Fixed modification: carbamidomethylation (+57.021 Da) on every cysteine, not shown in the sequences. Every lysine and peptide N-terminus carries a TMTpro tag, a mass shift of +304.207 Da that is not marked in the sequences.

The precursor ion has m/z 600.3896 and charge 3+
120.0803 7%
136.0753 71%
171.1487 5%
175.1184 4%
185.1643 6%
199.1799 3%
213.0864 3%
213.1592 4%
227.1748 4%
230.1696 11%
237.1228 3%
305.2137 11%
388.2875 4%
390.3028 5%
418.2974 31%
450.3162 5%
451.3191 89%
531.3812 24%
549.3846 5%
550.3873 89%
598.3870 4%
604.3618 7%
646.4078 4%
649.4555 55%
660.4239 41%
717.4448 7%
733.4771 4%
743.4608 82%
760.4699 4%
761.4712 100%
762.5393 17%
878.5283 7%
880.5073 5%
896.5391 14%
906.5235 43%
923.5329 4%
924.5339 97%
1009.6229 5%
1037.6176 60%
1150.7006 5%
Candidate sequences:
1) LLETYLIVVK	confident
Formula: C74[13C]14H149N13[15N]4O21
Error: +0.3 ppm
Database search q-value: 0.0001
Stretches of unproven order: none
Matched peaks:
Imm-Y	136.0753
int IV-CO	185.1643
int LI-CO	199.1799
int IV	213.1592
int LI	227.1748
whole tag	305.2137
a1	390.3028
b1	418.2974
y1	451.3191
b2	531.3812
y2	550.3873
y3	649.4555
b3	660.4239
a4	733.4771
b4-H2O	743.4608
b4	761.4712
y4	762.5393
a5	896.5391
b5-H2O	906.5235
b5	924.5339
a6	1009.6229
b6	1037.6176
b7	1150.7006

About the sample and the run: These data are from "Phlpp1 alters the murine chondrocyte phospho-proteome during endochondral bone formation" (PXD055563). Origin (species): Mus musculus. Sample details: material: chondrocytes; extract: total protein (unenriched); fraction: 11. Enzyme used for proteolysis: trypsin. Instrument: Orbitrap Fusion Lumos.